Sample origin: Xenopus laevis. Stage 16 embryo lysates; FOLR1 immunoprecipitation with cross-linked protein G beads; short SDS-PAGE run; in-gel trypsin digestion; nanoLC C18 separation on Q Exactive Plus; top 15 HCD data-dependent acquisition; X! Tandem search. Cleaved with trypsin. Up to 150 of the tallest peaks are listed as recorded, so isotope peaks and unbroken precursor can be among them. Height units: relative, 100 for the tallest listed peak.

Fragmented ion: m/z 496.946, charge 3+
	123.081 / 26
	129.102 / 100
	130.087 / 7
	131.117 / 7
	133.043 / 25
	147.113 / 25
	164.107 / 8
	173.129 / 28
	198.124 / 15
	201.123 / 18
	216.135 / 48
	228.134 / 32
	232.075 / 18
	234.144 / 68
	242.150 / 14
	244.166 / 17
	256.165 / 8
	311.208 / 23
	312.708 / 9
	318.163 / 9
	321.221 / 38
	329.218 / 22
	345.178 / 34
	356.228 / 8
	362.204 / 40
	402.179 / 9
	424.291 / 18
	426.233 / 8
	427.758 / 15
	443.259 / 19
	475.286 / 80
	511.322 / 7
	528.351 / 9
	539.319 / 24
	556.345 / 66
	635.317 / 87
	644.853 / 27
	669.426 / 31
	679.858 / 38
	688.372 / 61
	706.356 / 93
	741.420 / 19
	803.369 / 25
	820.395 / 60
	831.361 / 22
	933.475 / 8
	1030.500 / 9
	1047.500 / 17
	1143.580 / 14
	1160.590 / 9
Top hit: LSKLNINAC(cam)LQSK (confidence 0.99)
Modified residues: carbamidomethylation on C9; Calculated mass: 1487.8130 Da; Intensity explained: 85%; Bonds covered: 11 of 12; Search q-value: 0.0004; Observed mass: 1487.816 Da
Annotation:
129.102: y1-H2O
130.087: y1-NH3
133.043: immonium C(cam)
147.113: y1
173.129: a2
201.123: b2
216.135: y2-H2O
228.134: int LN
232.075: int AC(cam)
234.144: y2
242.150: int LQ
311.208: b3-H2O
318.163: y5++
329.218: b3
345.178: y3-NH3
356.228: int KLN
362.204: y3
402.179: int C(cam)LQ
424.291: b4-H2O
427.758: b8++
443.259: int SKLN
475.286: y4
528.351: a5
539.319: b5-NH3
556.345: b5
635.317: y5
644.853: y11++
669.426: b6
679.858: y12-NH3++
688.372: y12++
706.356: y6
803.369: y7-NH3
820.395: y7
933.475: y8
1030.500: y9-NH3
1143.580: y10-NH3